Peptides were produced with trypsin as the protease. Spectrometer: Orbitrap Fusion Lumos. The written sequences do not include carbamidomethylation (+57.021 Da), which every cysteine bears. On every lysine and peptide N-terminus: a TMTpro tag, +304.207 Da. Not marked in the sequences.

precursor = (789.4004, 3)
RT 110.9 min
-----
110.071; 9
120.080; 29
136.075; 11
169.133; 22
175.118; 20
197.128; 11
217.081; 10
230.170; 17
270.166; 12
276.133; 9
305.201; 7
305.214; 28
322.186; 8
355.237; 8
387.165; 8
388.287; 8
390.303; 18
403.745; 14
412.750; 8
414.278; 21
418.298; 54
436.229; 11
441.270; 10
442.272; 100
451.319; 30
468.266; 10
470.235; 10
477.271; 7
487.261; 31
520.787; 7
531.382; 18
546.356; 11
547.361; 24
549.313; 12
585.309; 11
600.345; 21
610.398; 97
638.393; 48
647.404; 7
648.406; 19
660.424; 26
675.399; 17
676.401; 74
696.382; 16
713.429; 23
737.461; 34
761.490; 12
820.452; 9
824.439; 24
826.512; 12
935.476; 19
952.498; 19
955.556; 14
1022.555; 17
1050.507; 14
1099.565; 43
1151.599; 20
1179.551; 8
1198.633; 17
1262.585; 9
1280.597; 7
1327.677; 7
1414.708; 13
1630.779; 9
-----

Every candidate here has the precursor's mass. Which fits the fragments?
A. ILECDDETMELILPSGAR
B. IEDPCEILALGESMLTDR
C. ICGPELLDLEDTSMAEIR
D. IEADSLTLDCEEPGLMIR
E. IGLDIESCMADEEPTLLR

A, which is ILECDDETMELILPSGAR. Compare the matched b and y ions: 14 for A, 2 for B, 2 for C, 3 for D and 2 for E.

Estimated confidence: 99%
Annotated peaks: y1 175.12, y5 487.26, y6 600.35, y7 713.43, y8 826.51, y9 955.56, b1 418.30, b2 531.38, b3 660.42, b4 820.45, b5 935.48, b6 1050.51, b7 1179.55, b8 1280.60, y5-17 470.24, b8-18 1262.59, a1 390.30, cleaved tag 305.21